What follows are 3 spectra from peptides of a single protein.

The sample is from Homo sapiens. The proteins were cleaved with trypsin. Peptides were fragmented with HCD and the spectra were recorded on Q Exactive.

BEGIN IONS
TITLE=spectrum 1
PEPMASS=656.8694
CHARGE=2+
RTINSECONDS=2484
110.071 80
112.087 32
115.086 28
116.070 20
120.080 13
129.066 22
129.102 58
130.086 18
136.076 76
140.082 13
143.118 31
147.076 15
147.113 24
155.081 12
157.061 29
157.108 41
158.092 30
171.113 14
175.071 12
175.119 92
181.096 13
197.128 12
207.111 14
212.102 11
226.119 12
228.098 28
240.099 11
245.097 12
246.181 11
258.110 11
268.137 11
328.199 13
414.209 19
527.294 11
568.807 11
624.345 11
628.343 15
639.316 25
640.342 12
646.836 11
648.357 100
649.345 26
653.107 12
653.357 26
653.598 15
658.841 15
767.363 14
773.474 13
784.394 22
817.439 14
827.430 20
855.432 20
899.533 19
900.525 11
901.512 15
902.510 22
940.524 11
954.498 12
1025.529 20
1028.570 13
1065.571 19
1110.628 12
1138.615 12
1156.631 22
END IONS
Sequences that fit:
- RQELEQALGIR	0.99
Peak annotations: 648.357 precursor-17^2, 175.119 y1, 157.108 y1-18, 112.087 immonium R-17, 158.092 y1-17, 639.316 b5-17, 784.394 b6, 1156.631 y10, 827.430 a7, 1025.529 b9, 855.432 b7, 414.209 b3, 899.533 y8, 767.363 b6-17, 328.199 y3-17, 1028.570 y9, 1110.628 a10, 1138.615 b10, 527.294 b4, 268.137 b2-17

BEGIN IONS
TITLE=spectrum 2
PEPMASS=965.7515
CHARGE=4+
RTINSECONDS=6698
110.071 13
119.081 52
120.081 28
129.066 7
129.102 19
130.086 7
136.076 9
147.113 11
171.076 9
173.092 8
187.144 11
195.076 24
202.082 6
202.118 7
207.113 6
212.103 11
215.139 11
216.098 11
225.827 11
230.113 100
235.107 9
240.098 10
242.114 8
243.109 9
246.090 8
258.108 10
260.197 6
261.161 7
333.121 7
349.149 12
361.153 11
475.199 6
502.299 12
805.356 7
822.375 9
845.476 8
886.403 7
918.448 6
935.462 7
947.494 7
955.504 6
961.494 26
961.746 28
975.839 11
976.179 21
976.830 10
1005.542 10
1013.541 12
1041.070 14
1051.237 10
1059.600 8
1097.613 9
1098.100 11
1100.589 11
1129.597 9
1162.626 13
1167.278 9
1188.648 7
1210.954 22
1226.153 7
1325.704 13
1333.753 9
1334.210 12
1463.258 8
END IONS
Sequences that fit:
- TQMNSFLLSTASQQEIATLDNKIHETIETINQLK	0.90
Peak annotations: 230.113 b2, 961.746 precursor-17^4 M+1, 120.081 immonium F, 961.494 precursor-17^4, 1210.954 y32^3, 976.179 y26^3 M+1, 129.102 y1-18, 1041.070 y18^2, 110.071 immonium H, 1325.704 y11, 1013.541 y27^3, 502.299 y4, 349.149 internal-NSF, 212.103 b2-18, 215.139 internal-TL, 147.113 y1, 216.098 internal-SQ, 187.144 internal-TL-28, 975.839 y26^3, 361.153 b3, 258.108 internal-QE, 240.098 internal-QE-18, 1005.542 y17^2, 1051.237 y28^3, 1097.613 y19^2, 235.107 internal-SF, 243.109 internal-NQ, 1167.278 y31^3, 822.375 b7, 173.092 internal-TA, 845.476 y7, 1059.600 y9, 1463.258 y26^2, 246.090 internal-MN, 202.118 a2, 935.462 b8, 130.086 y1-17, 261.161 internal-FL, 1226.153 y21^2, 1188.648 y10, 333.121 internal-MNS, 805.356 b7-17, 475.199 b4, 207.113 internal-SF-28, 202.082 internal-NS, 260.197 y2, 918.448 b8-17

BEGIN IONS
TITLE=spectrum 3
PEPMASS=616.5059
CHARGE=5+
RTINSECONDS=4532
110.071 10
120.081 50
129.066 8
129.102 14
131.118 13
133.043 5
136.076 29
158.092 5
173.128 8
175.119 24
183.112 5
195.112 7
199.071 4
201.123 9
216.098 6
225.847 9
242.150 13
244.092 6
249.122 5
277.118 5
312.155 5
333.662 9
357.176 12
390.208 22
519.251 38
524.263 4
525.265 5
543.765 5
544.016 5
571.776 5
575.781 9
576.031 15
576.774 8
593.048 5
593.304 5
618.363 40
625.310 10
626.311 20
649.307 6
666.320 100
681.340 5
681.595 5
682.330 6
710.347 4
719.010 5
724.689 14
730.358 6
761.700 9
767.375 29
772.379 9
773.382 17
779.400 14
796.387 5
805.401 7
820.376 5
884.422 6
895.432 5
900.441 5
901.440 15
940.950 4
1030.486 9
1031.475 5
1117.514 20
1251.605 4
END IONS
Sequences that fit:
- LQDPHEREFVIC(+57.02)DKYLQQIFESQR	0.99
Peak annotations: 666.320 y5, 120.081 immonium F, 519.251 y4, 767.375 b18^3, 136.076 immonium Y, 175.119 y1, 390.208 y3, 626.311 b10^2, 779.400 y6, 724.689 b17^3, 242.150 b2, 357.176 b3, 110.071 immonium H, 333.662 y5^2, 576.774 b9^2, 884.422 b14^2, 649.307 internal-PHERE, 216.098 internal-SQ, 244.092 internal-QD, 277.118 internal-EF, 249.122 internal-EF-28, 158.092 y1-17, 820.376 b13^2, 133.043 immonium C(cam), 1251.605 b10

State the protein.
SWI/SNF-related matrix-associated actin-dependent regulator of chromatin subfamily D member 1 (SMARCD1, Q96GM5).

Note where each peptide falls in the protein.
LQDPHEREFVICDKYLQQIFESQR (328-351), TQMNSFLLSTASQQEIATLDNKIHETIETINQLK (402-435), RQELEQALGIR (503-513).

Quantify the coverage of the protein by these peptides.
They account for 69 of the protein's 515 residues (13%).